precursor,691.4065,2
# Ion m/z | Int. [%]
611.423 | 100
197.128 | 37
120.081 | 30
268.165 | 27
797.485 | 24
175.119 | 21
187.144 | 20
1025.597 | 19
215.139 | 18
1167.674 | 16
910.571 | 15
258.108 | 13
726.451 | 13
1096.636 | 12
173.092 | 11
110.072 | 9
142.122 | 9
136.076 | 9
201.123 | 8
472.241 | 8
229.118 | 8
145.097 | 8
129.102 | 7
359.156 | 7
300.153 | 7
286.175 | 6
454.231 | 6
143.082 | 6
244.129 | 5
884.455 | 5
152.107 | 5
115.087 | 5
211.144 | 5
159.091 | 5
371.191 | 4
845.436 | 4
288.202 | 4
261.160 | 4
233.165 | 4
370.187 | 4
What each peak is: y(1) at 175.119 | y(2) at 288.202 | y(5) at 611.423 | y(6) at 726.451 | y(7) at 797.485 | y(8) at 910.571 | y(9) at 1025.597 | y(10) at 1096.636 | y(11) at 1167.674 | b(2) at 215.139 | b(3) at 286.175 | b(5) at 472.241 | b(2)-H2O at 197.128 | b(3)-H2O at 268.165 | b(5)-H2O at 454.231 | a(2) at 187.144 | internal AA-CO at 115.087 | internal AA at 143.082 | internal TA-CO at 145.097 | internal TA at 173.092 | internal DL-CO at 201.123 | internal PL at 211.144 | internal DL at 229.118 | internal TAA at 244.129 | internal AAD at 258.108 | internal ADL at 300.153 | internal TAAD at 359.156 | internal AADL at 371.191
Potential peptides:
1. LTAADLADPLLLR | 99%
Elemental formula: C62H108N16O19 | Backbone bonds with an ion: 9 of 12 | Measured neutral mass: 1380.798 Da | Order not fixed by the main ion series: L1-T2, P9-L11

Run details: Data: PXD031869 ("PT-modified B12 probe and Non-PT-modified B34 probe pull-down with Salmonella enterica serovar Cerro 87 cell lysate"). The sample was obtained from Salmonella enterica subsp. enterica serovar Cerro. Recorded for this sample: strain: Cerro 87; material: cell lysate pull-down; medium: LB; treatment: PT-modified DNA probe B12 pull-down. Peptides were generated by digestion with trypsin. Mass spectrometer: Q Exactive.